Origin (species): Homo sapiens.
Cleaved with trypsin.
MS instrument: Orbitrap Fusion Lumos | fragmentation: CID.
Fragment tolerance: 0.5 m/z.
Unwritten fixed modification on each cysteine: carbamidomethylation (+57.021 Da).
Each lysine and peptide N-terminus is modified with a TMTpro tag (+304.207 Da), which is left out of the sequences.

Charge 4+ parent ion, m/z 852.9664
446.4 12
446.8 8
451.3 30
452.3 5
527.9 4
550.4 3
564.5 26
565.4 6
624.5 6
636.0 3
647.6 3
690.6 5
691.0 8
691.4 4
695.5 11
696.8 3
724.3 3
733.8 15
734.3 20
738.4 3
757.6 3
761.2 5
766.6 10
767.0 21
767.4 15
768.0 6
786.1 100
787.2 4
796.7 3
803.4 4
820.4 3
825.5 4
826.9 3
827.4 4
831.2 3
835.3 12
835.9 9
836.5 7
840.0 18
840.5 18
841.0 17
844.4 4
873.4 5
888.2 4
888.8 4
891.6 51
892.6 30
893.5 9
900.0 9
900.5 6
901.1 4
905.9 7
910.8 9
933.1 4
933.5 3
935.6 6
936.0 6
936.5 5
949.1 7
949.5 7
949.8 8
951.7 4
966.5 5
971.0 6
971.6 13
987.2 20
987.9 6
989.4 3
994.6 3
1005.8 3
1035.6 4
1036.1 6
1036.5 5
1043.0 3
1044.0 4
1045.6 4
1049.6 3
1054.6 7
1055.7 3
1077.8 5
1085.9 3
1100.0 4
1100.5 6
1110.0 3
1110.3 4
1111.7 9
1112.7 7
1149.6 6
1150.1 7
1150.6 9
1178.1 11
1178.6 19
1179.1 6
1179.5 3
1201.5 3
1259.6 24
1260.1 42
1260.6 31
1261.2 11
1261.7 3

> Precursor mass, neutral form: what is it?
The m/z less the proton mass (1.00728), all multiplied by 4, is 3407.836 Da.

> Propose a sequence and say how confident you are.
GYVKDVDDGLQAAEEVGYPVMIK
P(correct): 99%

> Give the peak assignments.
451.3 y1 | 564.5 y2 | 695.5 y3 | 891.6 y5 | 446.4 y5(2+) | 1054.6 y6 | 1111.7 y7 | 624.5 b3 | 835.9 b10(2+) | 900.0 b11(2+) | 1178.1 b17(2+) | 1260.1 b18(2+) | 452.3 y1 isotope | 565.4 y2 isotope | 892.6 y5 isotope | 1055.7 y6 isotope | 1112.7 y7 isotope

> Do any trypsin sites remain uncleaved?
1, after K4.